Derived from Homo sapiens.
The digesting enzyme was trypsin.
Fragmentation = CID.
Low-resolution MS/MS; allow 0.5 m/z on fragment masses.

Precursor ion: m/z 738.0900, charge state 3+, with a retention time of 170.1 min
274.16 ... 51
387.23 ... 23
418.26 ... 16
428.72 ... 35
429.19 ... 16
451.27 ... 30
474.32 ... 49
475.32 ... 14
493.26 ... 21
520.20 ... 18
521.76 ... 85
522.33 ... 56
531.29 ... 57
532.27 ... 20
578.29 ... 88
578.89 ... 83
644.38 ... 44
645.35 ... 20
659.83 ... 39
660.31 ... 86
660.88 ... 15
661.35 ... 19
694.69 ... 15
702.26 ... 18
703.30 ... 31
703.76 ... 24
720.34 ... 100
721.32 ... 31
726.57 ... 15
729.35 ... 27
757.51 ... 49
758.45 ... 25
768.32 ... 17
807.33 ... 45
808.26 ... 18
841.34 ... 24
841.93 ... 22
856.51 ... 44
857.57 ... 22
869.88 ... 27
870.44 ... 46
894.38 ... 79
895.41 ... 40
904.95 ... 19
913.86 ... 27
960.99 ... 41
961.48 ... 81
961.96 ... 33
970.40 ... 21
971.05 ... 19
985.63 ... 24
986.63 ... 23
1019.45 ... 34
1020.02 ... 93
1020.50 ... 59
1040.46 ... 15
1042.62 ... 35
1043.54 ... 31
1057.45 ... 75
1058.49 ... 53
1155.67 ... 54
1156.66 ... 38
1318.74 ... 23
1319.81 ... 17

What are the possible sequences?
[TMTpro]-ILILVEGIYSM[Oxidation]EGSIVR
Estimated confidence: 99%

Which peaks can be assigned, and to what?
y2 (274.16), y3 (387.23), b1 (418.26), y4 (474.32), y4 isotope (475.32), b6^2 (493.26), y9-H2O^2 (520.20), y5 or b2 (531.29), b8^2 (578.29), b3 (644.38), b3 isotope (645.35), b9^2 (659.83), y6 (660.31), b10^2 (703.30), b4 (757.51), b4 isotope (758.45), y7 (807.33), y7 isotope (808.26), y15^2 or b12^2 (841.34), b5 (856.51), b5 isotope (857.57), b13^2 (870.44), y8 (894.38), y8 isotope (895.41), b14^2 (913.86), b15-H2O^2 (960.99), b15^2 (970.40), b6 (985.63), b16^2 (1020.02), y9-NH3 (1040.46), b7 (1042.62), y9 (1057.45), y9 isotope (1058.49), b8 (1155.67), b8 isotope (1156.66), b9 (1318.74), b9 isotope (1319.81)

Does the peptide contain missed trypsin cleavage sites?
Zero missed sites.

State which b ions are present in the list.
b1, b3, b4, b5, b6, b7, b8, b9, b10, b13, b14, b15 and b16.

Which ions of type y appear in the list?
y2, y3, y4, y6, y7, y8 and y9.

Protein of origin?
Serine palmitoyltransferase 2 (SPTLC2, O15270), residues 310 to 326.